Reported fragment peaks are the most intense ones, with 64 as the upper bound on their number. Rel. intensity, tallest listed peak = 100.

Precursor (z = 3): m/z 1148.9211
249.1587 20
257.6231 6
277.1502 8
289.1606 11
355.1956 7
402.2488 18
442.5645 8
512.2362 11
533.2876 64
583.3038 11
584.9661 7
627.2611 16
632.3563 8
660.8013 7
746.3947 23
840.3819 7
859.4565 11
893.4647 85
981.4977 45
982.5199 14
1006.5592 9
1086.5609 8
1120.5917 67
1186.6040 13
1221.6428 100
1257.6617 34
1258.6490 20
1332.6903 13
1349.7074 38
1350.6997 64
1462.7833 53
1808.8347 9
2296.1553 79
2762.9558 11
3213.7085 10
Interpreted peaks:
* 289.1606 = y2 +NR
* 402.2488 = y3 +L
* 533.2876 = y4 +M
* 632.3563 = y5 +V
* 746.3947 = y6 +N
* 893.4647 = y7 +F
* 1006.5592 = y8 +I
* 1120.5917 = y9 +N
* 1221.6428 = y10 +T
* 1349.7074 = y11 +Q
* 1462.7833 = y12 +L
* 981.4977 = y17^2+
* 277.1502 = b2 +LY
* 859.4565 = b7
* 1186.6040 = b10 +AQQ
* 1257.6617 = b11 +A
* 1332.6903 = y11-NH3
* 249.1587 = a2
* 355.1956 = int. PKE
* 512.2362 = int. PEGVE
* 627.2611 = int. PEGVED
Assignment: LYPKEEVAQQAPEGVEDVLQTNIFNVMLNR (almost certain)
Modified residues: none; Monoisotopic mass: 3443.7395 Da; Bond coverage: 16 of 29; From protein: Nitroreductase-like protein (NVIE_000110, A0A060HEY4); Location: 22-51; Order taken from the database: L1-Y2, P3-V7, A8-Q10, P12-E13, G14-V18, N29-R30

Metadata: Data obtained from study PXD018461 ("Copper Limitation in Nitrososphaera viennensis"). Taxon: Nitrososphaera viennensis EN76. Sample details: strain: EN76; material: cells; treatment: copper limitation (TETA chelator); time: 13 days; extract: TRIzol protein extract. Proteins were cut into peptides with trypsin. The mass spectrometer used for acquisition was Q Exactive Plus. Note that fragments of known charge are reported as if singly charged.